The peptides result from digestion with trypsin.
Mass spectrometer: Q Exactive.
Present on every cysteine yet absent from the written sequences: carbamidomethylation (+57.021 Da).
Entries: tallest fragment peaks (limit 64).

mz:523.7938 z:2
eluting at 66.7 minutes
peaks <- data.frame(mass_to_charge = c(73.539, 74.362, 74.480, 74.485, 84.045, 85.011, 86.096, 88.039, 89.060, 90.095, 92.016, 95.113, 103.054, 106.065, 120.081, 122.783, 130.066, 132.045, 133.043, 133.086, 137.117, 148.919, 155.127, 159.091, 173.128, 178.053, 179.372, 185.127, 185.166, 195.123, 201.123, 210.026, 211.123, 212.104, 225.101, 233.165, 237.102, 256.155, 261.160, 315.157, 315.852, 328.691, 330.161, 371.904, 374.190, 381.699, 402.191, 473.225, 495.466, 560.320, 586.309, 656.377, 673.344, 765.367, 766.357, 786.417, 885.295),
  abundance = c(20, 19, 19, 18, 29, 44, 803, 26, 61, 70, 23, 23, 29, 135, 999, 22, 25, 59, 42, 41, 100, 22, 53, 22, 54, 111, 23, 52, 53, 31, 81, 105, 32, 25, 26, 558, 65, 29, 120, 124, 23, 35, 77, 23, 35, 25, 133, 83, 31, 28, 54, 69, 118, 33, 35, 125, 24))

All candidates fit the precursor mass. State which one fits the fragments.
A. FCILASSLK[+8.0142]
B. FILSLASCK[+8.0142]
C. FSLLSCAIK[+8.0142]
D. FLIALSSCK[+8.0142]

Answer: B

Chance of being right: 99%
Ions assigned: 86.10 immonium L/I | 120.08 immonium F | 133.04 immonium C(cam) | 137.12 y1-18 | 155.13 y1 | 173.13 int LS-28 | 185.13 int LA | 201.12 int LS | 233.17 a2 | 261.16 b2 | 315.16 y2 | 402.19 y3 | 473.23 y4 | 586.31 y5 | 673.34 y6 | 786.42 y7